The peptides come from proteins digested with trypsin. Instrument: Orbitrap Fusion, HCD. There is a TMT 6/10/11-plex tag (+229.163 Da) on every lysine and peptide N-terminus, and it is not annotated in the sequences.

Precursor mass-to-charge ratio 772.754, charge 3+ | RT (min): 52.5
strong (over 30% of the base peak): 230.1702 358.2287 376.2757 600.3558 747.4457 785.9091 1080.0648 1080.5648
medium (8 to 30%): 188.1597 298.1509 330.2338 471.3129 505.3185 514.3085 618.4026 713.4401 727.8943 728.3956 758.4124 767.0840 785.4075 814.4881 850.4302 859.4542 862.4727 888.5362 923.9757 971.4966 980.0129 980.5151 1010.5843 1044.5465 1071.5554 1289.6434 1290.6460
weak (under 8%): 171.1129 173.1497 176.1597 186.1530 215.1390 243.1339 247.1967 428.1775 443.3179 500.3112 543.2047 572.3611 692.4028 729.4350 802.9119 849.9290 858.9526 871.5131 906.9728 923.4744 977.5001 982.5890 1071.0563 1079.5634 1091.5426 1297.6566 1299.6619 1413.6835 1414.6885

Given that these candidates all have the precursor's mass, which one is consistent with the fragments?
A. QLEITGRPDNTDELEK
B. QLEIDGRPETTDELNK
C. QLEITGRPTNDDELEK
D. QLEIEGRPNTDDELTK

Candidate C: QLEITGRPTNDDELEK.

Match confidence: 0.99
Peaks accounted for:
y1: 376.2757
y2: 505.3185
y3: 618.4026
y4: 747.4457
y5: 862.4727
y6: 977.5001
y7: 1091.5426
y9: 1289.6434
y13(2+): 858.9526
y14(2+): 923.4744
y15(2+): 980.0129
b1: 358.2287
b2: 471.3129
b3: 600.3558
b4: 713.4401
b5: 814.4881
b6: 871.5131
b7(2+): 514.3085
b11(2+): 727.8943
b12(2+): 785.4075
b13(2+): 849.9290
y4-H2O: 729.4350
y15-NH3(2+): 971.4966
b7-NH3: 1010.5843
a1: 330.2338
a2: 443.3179
a3: 572.3611
parent-NH3(3+): 767.0840
int. IT: 215.1390
int. LE: 243.1339
int. PTND: 428.1775
int. PTNDD: 543.2047
intact tag: 230.1702
b11(2+) iso1: 728.3956
b12(2+) iso1: 785.9091
b13(2+) iso1: 850.4302
y13(2+) iso1: 859.4542
y14(2+) iso1: 923.9757
y9 iso1: 1290.6460